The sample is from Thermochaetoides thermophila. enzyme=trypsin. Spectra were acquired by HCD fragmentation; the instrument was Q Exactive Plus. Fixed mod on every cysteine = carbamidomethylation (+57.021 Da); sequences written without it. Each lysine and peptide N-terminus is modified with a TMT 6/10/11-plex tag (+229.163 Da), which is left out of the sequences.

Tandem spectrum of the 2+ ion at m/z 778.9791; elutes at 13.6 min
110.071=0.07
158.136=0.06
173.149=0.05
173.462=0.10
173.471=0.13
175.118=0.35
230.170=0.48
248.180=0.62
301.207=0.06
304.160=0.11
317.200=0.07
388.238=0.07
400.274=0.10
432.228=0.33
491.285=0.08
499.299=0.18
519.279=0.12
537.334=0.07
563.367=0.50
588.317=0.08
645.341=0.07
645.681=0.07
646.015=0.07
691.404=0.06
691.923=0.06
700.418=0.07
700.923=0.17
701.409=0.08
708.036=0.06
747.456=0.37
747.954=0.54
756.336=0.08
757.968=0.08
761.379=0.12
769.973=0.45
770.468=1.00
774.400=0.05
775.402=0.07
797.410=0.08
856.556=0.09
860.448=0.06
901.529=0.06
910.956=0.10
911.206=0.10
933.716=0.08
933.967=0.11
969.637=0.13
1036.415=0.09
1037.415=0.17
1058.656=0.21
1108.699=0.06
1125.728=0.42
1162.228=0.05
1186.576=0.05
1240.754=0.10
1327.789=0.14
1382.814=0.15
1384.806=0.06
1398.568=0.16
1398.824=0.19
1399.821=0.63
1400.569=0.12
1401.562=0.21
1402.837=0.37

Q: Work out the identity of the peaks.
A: 175.118 = y1, 230.170 = whole tag, 317.200 = b1, 432.228 = b2, 499.299 = y5, 563.367 = y9++, 588.317 = b4, 691.923 = b10++, 769.973 = p-H2O++, 770.468 = p-NH3++, 856.556 = y6, 969.637 = y7, 1058.656 = b6, 1108.699 = y9-NH3, 1125.728 = y9, 1240.754 = y10

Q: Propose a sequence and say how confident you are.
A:
1) SDGVLKPAGVR (99%)

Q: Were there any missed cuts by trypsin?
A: Missed sites: 0.

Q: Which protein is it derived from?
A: Acetoacetate-CoA ligase-like protein (CTHT_0026510, G0S6K2, Chaetomium thermophilum), residues 548 to 558.

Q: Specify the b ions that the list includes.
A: b1, b2, b4, b6 and b10.